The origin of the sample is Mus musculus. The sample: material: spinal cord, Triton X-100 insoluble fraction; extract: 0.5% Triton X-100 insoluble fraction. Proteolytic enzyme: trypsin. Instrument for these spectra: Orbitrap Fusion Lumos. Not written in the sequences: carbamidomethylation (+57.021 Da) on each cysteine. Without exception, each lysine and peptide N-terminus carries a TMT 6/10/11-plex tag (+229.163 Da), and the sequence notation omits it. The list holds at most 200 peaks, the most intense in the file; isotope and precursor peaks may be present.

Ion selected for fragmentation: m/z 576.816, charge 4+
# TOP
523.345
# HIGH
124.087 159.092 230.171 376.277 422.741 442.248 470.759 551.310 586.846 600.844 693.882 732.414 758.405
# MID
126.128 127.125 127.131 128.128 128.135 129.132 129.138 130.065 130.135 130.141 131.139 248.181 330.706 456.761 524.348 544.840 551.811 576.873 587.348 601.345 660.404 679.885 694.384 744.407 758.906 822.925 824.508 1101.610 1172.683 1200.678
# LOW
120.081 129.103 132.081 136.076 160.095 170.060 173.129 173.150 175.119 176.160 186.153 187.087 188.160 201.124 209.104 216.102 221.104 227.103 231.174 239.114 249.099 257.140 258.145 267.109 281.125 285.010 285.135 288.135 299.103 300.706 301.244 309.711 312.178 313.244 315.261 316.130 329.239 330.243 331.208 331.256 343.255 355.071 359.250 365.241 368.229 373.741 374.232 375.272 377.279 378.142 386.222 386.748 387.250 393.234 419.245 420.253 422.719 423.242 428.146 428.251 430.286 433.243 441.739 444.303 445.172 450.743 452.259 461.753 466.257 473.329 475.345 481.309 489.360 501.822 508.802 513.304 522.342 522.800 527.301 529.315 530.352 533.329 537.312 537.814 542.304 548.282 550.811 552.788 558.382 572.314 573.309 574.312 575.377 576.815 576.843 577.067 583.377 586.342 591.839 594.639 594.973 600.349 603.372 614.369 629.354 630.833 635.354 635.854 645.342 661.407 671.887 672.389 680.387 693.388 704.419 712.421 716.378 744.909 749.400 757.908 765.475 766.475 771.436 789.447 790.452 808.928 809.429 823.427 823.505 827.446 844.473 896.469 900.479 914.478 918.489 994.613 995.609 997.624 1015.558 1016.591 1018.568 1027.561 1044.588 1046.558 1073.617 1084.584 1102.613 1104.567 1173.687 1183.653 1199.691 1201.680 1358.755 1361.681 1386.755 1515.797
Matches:
1) ITREDSLGVWEEHFK (0.99)
Molecular formula: C99[13C]8H164N24[15N]2O30 | Theoretical neutral mass: 2303.2316 Da | Matched intensity: 62% | Protein match: CLIP-associating protein 1 (Clasp1, Q80TV8) | Position in protein: 1328-1342 | Taxon: Mus musculus | Residues whose order the peaks leave open: E4-D5
Annotated peaks: 523.35 y2; 376.28 y1; 159.09 imm W; 551.31 b8^2; 600.84 b9^2; 230.17 intact tag; 758.41 b11^2; 422.74 b5^2; 693.88 b10^2; 131.14 tag reporter; 127.13 tag reporter; 130.14 tag reporter; 127.13 tag reporter; 128.13 tag reporter; 128.14 tag reporter; 330.71 y3^2; 129.14 tag reporter; 660.40 y3; 758.91 b11^2 M+1; 1101.61 b8; 129.13 tag reporter; 551.81 b8^2 M+1; 130.14 tag reporter; 822.93 b12^2; 1200.68 b9; 126.13 tag reporter; 601.35 b9^2 M+1; 1172.68 a9; 524.35 y2 M+1; 694.38 b10^2 M+1; 120.08 imm F; 249.10 internal EH-H2O; 789.45 y4; 1084.58 b8-NH3; 1102.61 b8 M+1; 823.43 b12^2 M+1; 257.14 internal HF-CO; 1201.68 b9 M+1; 466.26 b6^2; 285.14 internal HF; 343.26 b1; 267.11 internal EH; 827.45 b5-NH3; 918.49 y5; 316.13 internal WE; 423.24 b5^2 M+1; 377.28 y1 M+1; 1173.69 a9 M+1; 386.22 y4-H2O^2; 577.07 prec^4 M+1; 914.48 b6-NH3; 844.47 b5; 331.21 y3^2 M+1; 771.44 y4-H2O; 552.79 y6^2; 576.82 prec^4; 522.80 b7^2; 583.38 b3-NH3; 160.10 imm W M+1; 315.26 a1; 1386.76 b10; 661.41 y3 M+1; 572.31 prec-H2O^4; 630.83 y8^2; 712.42 b4-NH3; 288.14 internal WE-CO; 450.74 y5-H2O^2; 1183.65 b9-NH3; 231.17 intact tag M+1; 594.64 b13^3; 173.13 internal SL-CO; 359.25 y1-NH3; 258.15 internal SLG; 445.17 internal WEE; 900.48 y5-H2O; 300.71 b3^2; 201.12 internal SL; 444.30 b2; 1027.56 b7-NH3; 749.40 b11-H2O^2; 1515.80 b11; 594.97 b13^3 M+1; 1073.62 a8; 239.11 internal EH-CO; 542.30 b8-H2O^2; 591.84 b9-H2O^2; 1104.57 y6; 1016.59 a7; 1044.59 b7; 790.45 y4 M+1